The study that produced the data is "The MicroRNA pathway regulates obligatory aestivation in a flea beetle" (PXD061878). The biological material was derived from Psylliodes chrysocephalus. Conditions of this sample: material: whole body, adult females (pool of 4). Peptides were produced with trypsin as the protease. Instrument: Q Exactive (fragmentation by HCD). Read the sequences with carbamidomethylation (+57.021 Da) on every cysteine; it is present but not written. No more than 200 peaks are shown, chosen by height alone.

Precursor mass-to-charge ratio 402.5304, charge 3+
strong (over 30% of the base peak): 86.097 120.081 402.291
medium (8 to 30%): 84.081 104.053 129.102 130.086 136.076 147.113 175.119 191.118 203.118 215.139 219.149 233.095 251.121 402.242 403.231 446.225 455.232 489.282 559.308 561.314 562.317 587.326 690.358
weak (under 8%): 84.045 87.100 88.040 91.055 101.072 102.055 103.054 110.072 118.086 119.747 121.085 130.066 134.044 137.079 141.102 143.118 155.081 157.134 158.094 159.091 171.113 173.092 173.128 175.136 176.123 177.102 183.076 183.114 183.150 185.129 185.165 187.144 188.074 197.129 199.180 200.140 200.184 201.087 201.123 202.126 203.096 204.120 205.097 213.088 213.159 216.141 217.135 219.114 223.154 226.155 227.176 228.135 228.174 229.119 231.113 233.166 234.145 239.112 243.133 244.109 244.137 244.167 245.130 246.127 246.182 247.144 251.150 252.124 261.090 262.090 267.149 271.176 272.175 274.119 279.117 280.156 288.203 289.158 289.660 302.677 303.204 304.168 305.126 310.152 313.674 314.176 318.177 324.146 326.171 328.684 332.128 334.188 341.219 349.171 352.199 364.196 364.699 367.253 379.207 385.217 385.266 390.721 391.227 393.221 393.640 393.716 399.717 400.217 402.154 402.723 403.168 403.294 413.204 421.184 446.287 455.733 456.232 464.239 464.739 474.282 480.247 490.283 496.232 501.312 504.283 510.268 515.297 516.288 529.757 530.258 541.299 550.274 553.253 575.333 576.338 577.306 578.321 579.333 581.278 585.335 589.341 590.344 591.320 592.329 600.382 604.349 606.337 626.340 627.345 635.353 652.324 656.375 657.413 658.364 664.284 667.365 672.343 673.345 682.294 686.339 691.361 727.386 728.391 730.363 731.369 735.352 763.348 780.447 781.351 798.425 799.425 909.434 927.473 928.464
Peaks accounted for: {"147.113": "y1 +K", "246.182": "y2 +V", "303.204": "y3 +G", "489.282": "y4 +W", "626.340": "y5 +H", "313.674": "y5++", "727.386": "y6 +T", "364.196": "y6++", "798.425": "y7 +A", "399.717": "y7++", "927.473": "y8 +E", "464.239": "y8++", "529.757": "y9++ +M", "279.117": "b2 +FM", "129.102": "y1-H2O", "130.086": "y1-NH3", "455.232": "y8-H2O++", "251.121": "a2", "310.152": "internal ATH", "332.128": "internal MEA", "496.232": "internal ATHW", "84.045": "Imm-E-H2O", "84.081": "Imm-K-NH3", "102.055": "Imm-E", "104.053": "Imm-M", "110.072": "Imm-H", "120.081": "Imm-F", "159.091": "Imm-W", "121.085": "Imm-F iso1", "252.124": "a2 iso1", "314.176": "y5++ iso1", "364.699": "y6++ iso1", "400.217": "y7++ iso1", "455.733": "y8-H2O++ iso1", "456.232": "y8-H2O++ iso2", "464.739": "y8++ iso1", "490.283": "y4 iso1", "530.258": "y9++ iso1", "627.345": "y5 iso1", "728.391": "y6 iso1", "799.425": "y7 iso1"}
Likeliest peptide: FMEATHWGVK
Probability: 0.99
Chemical formula: C56H80N14O14S
Monoisotopic mass: 1204.5699 Da
Precursor error: -0.5 ppm
Bonds covered: 9 of 9
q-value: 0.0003
Protein: Peptidase M14 domain-containing protein (PSYICH_LOCUS12121, A0A9P0D5D6)
Species: Psylliodes chrysocephalus
Precursor neutral mass: 1204.569 Da
Residues whose order the peaks leave open: none